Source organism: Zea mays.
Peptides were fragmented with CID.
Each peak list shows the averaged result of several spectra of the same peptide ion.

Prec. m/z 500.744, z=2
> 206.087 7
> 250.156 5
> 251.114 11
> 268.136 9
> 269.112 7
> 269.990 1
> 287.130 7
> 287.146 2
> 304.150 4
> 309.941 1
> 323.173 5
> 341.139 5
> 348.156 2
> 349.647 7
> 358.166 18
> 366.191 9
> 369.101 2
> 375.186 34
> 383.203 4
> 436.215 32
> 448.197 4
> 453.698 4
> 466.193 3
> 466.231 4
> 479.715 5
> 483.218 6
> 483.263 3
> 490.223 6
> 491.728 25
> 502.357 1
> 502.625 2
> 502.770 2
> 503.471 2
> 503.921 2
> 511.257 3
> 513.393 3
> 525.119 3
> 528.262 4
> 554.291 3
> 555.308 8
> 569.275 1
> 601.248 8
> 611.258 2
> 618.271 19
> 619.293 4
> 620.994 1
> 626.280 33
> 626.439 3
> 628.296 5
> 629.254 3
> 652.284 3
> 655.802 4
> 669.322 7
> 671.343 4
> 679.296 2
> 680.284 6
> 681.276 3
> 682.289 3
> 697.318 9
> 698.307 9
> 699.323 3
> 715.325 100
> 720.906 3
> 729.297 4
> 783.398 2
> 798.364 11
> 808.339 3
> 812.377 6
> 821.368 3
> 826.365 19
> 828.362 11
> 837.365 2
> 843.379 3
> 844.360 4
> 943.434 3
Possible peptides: {"ERPQDAER": "99%"}
Elemental formula: C39H65N15O16
Calculated mass: 999.4734 Da
Order not shown by the fragments: none
Explained peaks:
mz,ion
268.136,b2-H2O
269.112,b2-NH3
287.130,y2-NH3
304.150,y2
341.139,int(PQD)
349.647,y6-NH3²⁺
358.166,y6²⁺
375.186,y3
383.203,b3
436.215,y7²⁺
483.263,a4
490.223,y4
491.728,precursor-H2O²⁺
511.257,b4
601.248,y5-NH3
618.271,y5
626.280,b5
669.322,a6
679.296,b6-H2O
680.284,b6-NH3
681.276,b6-NH3 iso1
697.318,b6
698.307,y6-NH3
715.325,y6
798.364,a7
808.339,b7-H2O
826.365,b7